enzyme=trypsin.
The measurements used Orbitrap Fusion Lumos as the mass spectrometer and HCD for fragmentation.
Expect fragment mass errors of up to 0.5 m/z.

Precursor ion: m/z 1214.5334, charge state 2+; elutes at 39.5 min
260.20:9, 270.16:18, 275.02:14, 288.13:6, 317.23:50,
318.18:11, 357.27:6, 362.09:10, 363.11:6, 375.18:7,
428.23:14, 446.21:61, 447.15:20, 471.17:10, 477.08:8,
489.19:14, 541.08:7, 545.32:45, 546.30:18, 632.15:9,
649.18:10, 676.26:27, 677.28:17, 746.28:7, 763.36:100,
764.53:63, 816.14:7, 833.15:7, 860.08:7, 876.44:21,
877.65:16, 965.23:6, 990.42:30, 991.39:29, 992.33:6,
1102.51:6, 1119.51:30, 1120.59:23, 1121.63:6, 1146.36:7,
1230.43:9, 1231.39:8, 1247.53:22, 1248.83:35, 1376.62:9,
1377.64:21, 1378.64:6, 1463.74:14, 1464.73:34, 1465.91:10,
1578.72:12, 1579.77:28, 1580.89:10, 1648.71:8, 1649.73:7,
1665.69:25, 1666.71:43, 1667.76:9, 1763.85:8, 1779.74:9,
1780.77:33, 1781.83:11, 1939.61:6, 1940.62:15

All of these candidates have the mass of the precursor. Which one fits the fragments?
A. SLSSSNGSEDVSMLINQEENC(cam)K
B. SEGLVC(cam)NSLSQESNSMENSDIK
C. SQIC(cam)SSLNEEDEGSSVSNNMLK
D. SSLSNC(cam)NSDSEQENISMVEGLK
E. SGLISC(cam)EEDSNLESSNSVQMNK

(D)

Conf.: confident, 99%
Explained peaks: y2 260.20, y3 317.23, y4 446.21, y5 545.32, y6 676.26, y7 763.36, y8 876.44, y9 990.42, y10 1119.51, y11 1247.53, y12 1376.62, y13 1463.74, y14 1578.72, y15 1665.69, y16 1779.74, b3 288.13, b4 375.18, b5 489.19, b6 649.18, b9 965.23, y4-H2O 428.23, y10-NH3 1102.51, b3-H2O 270.16, b4-H2O 357.27, b5-H2O 471.17, b6-NH3 632.15, b7-NH3 746.28, y4 13C 447.15, y5 13C 546.30, y7 13C 764.53, y10 13C 1120.59